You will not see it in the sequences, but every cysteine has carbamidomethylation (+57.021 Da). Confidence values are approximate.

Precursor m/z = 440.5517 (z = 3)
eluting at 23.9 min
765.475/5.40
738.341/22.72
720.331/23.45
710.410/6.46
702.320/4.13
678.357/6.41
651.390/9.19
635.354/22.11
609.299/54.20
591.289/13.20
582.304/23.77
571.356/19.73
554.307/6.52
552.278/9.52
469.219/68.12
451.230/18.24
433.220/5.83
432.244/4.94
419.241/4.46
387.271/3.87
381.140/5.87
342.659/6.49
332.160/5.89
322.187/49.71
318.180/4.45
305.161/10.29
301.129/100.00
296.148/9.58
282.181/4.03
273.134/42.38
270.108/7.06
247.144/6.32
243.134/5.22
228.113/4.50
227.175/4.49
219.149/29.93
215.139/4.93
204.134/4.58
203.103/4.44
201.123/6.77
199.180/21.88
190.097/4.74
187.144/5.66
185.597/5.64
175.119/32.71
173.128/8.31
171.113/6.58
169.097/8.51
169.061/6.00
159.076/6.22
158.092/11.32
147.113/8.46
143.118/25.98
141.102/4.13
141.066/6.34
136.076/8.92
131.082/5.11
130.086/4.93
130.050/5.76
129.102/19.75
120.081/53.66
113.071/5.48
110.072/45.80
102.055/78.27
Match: HYPALEGTEFR
Confidence: 0.99
Alternative assignments: n/a
Modifications: none
Chemical formula: C60H86N16O18
Calculated mass: 1318.6306 Da
Protein: Coenzyme F420H(2) oxidase (fpaA, O27404)
Location: 118-128
Taxon: Methanothermobacter thermautotrophicus
Neutral mass: 1318.633 Da
Stretches of unproven order: H1-Y2, P3-A4
Labelled peaks:
m/z 102.055: Imm-E
m/z 110.072: Imm-H
m/z 120.081: Imm-F
m/z 131.082: internal GT-CO
m/z 136.076: Imm-Y
m/z 141.066: internal GT-H2O
m/z 141.102: internal PA-CO
m/z 158.092: y1-NH3
m/z 159.076: internal GT
m/z 169.097: internal PA
m/z 175.119: y1
m/z 215.139: internal LE-CO
m/z 243.134: internal LE
m/z 273.134: a2
m/z 282.181: internal PAL
m/z 296.148: y5-H2O^2
m/z 301.129: b2
m/z 305.161: y2-NH3
m/z 322.187: y2
m/z 332.160: internal YPA
m/z 433.220: y3-H2O
m/z 451.230: y3
m/z 469.219: b4
m/z 552.278: y4
m/z 554.307: a5
m/z 582.304: b5
m/z 591.289: y5-H2O
m/z 609.299: y5
m/z 720.331: y6-H2O
m/z 738.341: y6

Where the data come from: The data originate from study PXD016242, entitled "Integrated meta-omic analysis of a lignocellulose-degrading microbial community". Sample conditions: organism: SEM1b microbial consortium (Ruminiclostridium thermocellum, Coprothermobacter proteolyticus, Methanothermobacter thermautotrophicus and others); material: cells from culture; medium: spruce cellulose medium; time: 23 h. Proteins were digested with trypsin. Spectra were recorded on Q Exactive using HCD fragmentation.